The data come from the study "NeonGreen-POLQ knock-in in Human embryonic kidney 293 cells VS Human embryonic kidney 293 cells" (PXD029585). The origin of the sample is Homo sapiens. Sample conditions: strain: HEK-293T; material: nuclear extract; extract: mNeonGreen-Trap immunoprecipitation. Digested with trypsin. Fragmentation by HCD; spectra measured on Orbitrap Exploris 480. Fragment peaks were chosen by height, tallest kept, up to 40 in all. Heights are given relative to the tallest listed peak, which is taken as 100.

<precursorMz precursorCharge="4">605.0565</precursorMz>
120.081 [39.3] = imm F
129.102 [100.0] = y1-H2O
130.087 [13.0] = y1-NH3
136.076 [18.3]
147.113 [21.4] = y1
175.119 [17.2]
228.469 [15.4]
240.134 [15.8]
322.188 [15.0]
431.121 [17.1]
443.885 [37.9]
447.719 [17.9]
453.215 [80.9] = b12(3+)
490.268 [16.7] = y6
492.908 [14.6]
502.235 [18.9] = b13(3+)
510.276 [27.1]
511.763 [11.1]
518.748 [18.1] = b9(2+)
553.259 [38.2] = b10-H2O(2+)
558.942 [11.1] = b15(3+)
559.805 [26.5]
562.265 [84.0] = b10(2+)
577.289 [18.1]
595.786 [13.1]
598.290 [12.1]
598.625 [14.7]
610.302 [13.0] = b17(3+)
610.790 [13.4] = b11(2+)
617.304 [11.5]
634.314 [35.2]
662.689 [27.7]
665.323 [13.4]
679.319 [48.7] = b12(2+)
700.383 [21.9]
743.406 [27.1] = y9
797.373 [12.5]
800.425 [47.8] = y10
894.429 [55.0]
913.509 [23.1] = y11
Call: RRNNSSSSFSPHFLGPGVGGAASK, highly likely
PTMs: none; Calculated mass: 2416.1996 Da; Mass error: -1.1 ppm; Explained intensity: 57%; Observed mass: 2416.197 Da; Order taken from the database: R1-F9, P16-G17, G19-S23